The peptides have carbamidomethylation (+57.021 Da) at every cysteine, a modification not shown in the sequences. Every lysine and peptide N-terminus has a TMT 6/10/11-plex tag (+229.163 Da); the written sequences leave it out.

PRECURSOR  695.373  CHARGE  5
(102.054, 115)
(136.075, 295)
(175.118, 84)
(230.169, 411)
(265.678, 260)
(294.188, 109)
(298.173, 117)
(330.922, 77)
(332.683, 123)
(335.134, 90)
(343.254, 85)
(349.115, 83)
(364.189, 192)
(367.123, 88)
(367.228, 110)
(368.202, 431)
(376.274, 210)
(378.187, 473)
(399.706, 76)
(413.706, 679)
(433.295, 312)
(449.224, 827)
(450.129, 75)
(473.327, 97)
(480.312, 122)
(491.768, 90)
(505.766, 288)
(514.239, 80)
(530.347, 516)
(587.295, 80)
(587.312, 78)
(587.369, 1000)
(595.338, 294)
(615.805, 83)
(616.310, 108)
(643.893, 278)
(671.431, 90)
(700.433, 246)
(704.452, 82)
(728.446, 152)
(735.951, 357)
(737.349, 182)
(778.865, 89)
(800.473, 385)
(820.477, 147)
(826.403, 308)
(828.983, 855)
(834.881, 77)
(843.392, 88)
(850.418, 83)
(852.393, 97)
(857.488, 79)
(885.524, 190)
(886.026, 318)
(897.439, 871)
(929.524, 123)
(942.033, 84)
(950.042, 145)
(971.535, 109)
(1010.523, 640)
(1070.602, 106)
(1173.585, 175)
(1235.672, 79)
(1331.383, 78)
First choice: HIDCAAIYGNETEIGEALKENVGPGK 99%
PTMs: only the fixed ones | Chemical formula: C143[13C]12H249N36[15N]3O48S | Share of listed intensity explained: 82% | Backbone bonds with an ion: 22 of 25 | Source protein: Aldo-keto reductase family 1 member A1 (AKR1A1, A0ABI8A098) | Protein's organism: Felis catus
Matched peaks: 102.054 = immonium E | 136.075 = immonium Y | 230.169 = whole tag | 265.678 = y3(2+) | 294.188 = y4(2+) | 298.173 = b3(2+) | 335.134 = int YGN | 367.228 = b1 | 376.274 = y1 | 378.187 = b4(2+) | 413.706 = b5(2+) | 433.295 = y2 | 449.224 = b6(2+) | 480.312 = b2 | 505.766 = b7(2+) | 530.347 = y3 | 587.295 = b8(2+) | 587.369 = y4 | 595.338 = b3 | 615.805 = b9(2+) | 616.310 = b9(2+) isotope | 643.893 = y8(2+) | 700.433 = y9(2+) | 735.951 = y10(2+) | 737.349 = b11(2+) | 778.865 = b12-H2O(2+) | 800.473 = y6 | 820.477 = y12-NH3(2+) | 826.403 = b5 | 828.983 = y12(2+) | 843.392 = b13-H2O(2+) | 852.393 = b13(2+) | 885.524 = y13(2+) | 886.026 = y13(2+) isotope | 897.439 = b6 | 929.524 = y7 | 950.042 = y14(2+) | 1010.523 = b7 | 1173.585 = b8

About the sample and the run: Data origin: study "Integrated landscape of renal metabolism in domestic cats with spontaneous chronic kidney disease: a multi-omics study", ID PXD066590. This one is from Felis catus. The sample: material: kidney cortex. Proteins were cut into peptides with trypsin. Instrument of acquisition: Orbitrap Fusion Lumos.